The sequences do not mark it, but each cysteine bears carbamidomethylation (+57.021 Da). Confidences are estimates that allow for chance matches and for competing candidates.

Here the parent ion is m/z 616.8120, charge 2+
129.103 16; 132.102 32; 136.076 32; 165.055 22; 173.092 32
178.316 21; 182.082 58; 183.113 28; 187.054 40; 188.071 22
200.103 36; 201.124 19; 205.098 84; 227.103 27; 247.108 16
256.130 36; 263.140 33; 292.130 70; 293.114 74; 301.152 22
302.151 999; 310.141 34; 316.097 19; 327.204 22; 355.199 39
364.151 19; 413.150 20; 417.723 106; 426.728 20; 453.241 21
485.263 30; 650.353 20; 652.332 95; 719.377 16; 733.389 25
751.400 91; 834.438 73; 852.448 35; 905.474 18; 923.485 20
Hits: {"TPAEGPVVTAQY": "99%"}
PTMs: none
Theoretical neutral mass: 1231.6085 Da
Mass error: +0.8 ppm
Bond coverage: 6 of 11
Protein match: Kininogen-1 (KNG1, P01042)
Location: 129-140
Measured neutral mass: 1231.609 Da
Specificity: one end was not made by the enzyme
Fragment annotation: 136.076 [imm(Y)]; 182.082 [y(1)]; 292.130 [y(2)-H2O]; 293.114 [y(2)-NH3]; 301.152 [internal TAQ]; 310.141 [y(2)]; 364.151 [y(3)-NH3]; 652.332 [b(7)]; 733.389 [b(8)-H2O]; 751.400 [b(8)]; 834.438 [y(8)]; 852.448 [b(9)]; 905.474 [b(10)-H2O]; 923.485 [b(10)]

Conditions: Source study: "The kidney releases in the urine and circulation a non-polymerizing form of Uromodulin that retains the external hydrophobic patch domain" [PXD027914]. The sample under study is from Homo sapiens. Recorded for this sample: method: Orbitrap Fusion Lumos, chymotrypsin digest, EThcD. Protease: chymotrypsin. The peptide ions were fragmented by HCD.